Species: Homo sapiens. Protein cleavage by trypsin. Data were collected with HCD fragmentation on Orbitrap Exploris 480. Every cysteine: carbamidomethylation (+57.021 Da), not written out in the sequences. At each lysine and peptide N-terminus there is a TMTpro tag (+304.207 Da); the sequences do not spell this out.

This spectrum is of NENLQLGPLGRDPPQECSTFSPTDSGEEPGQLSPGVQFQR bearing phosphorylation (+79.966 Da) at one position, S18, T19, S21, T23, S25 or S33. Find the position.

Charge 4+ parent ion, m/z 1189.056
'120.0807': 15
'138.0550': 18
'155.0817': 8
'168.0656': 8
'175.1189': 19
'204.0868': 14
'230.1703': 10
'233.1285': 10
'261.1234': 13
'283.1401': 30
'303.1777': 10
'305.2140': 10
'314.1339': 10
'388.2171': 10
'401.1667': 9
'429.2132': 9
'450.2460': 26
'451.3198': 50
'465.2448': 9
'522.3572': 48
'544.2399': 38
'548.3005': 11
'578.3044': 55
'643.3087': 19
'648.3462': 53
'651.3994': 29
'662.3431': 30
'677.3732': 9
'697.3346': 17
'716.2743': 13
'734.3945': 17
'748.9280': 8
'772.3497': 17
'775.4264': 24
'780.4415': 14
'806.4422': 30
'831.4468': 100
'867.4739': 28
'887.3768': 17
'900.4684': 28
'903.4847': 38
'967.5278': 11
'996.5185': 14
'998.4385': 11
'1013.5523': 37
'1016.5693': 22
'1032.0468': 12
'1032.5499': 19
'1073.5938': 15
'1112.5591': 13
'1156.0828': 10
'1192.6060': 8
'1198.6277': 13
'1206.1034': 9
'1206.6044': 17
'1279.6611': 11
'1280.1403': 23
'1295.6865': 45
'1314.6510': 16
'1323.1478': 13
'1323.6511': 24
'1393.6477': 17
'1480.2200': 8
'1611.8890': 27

ion(s): y12^2+ at 697.3346 and y8 at 998.4385 | fits: S33 | does not fit: S25. Localization to S33 is in line with y12^2+ at 697.3346 and y8 at 998.4385; localization to T23 is not. Take y12^2+ at 697.3346, y8 at 998.4385 and b21^2+ at 1323.1478: this evidence fits S33 and not S21. The site is S33, that is, NENLQLGPLGRDPPQECSTFSPTDSGEEPGQLS[Phospho]PGVQFQR.

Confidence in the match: secure, 99%
Labelled peaks: y1 (175.1189); y2 (303.1777); y3 (450.2460); y4 (578.3044); y5 (677.3732); y6 (734.3945); y7 (831.4468); y8 (998.4385); y12^2+ (697.3346); b2 (548.3005); b3 (662.3431); b4 (775.4264); b5 (903.4847); b6 (1016.5693); b7 (1073.5938); b11^2+ (748.9280); b12 (1611.8890); b12^2+ (806.4422); b15^2+ (967.5278); b16^2+ (1032.0468); b19^2+ (1206.1034); b21^2+ (1323.1478); y8-98 (900.4684); y9-98 (1013.5523); y11-98 (1198.6277); y12-98 (1295.6865); y12-98^2+ (648.3462); int GP (155.0817); int PGQ (283.1401); int PTD (314.1339); int SPTD (401.1667); imm(F) (120.0807); cleaved tag (305.2140); b16^2+ isotope (1032.5499); b19^2+ isotope (1206.6044); b21^2+ isotope (1323.6511)